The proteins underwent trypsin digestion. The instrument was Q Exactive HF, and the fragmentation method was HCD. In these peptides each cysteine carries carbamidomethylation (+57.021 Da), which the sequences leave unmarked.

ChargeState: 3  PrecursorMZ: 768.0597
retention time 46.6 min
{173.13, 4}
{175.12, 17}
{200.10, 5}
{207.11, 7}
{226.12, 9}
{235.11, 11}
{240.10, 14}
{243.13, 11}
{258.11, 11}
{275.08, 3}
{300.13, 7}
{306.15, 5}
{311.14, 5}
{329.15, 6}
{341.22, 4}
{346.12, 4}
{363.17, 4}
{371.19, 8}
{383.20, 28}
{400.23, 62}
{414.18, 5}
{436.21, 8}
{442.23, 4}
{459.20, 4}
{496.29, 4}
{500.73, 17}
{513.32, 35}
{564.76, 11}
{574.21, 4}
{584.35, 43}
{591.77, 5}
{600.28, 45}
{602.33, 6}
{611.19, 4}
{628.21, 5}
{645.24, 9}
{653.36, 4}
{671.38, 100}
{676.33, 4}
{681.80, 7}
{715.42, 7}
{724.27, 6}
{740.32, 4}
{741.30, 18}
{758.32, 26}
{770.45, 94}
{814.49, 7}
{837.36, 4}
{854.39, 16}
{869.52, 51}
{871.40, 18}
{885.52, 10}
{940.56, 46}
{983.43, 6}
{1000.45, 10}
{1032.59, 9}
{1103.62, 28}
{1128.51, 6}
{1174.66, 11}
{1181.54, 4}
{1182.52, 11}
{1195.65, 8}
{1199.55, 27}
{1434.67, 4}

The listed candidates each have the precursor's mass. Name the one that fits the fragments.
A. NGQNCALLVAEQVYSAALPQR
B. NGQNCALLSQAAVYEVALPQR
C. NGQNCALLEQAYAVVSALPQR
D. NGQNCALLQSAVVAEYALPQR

C, sequence NGQNCALLEQAYAVVSALPQR. Matching b and y ions: 10 for A, 10 for B, 18 for C and 10 for D.

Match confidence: 99%
Assigned peaks:
ion	m/z
y1+	175.12
internal-QA	200.10
internal-AY-CO	207.11
internal-PQ	226.12
internal-AY	235.11
internal-EQ-H2O	240.10
internal-LE	243.13
internal-EQ	258.11
internal-NC	275.08
b3+	300.13
internal-AYA	306.15
internal-EQA-H2O	311.14
internal-EQA	329.15
internal-NCA	346.12
internal-QAY	363.17
internal-LEQ	371.19
y3-NH3+	383.20
y3+	400.23
b4+	414.18
internal-LEQA	442.23
internal-NCAL	459.20
y4-NH3+	496.29
y4+	513.32
b5+	574.21
y5+	584.35
b6-NH3+	628.21
b6+	645.24
y6+	671.38
b7-H2O+	740.32
b7-NH3+	741.30
b7+	758.32
y7+	770.45
b8-NH3+	854.39
y8+	869.52
y9+	940.56
b9-NH3+	983.43
b9+	1000.45
y10+	1103.62
b10+	1128.51
y11+	1174.66
b11-H2O+	1181.54
b11-NH3+	1182.52
b11+	1199.55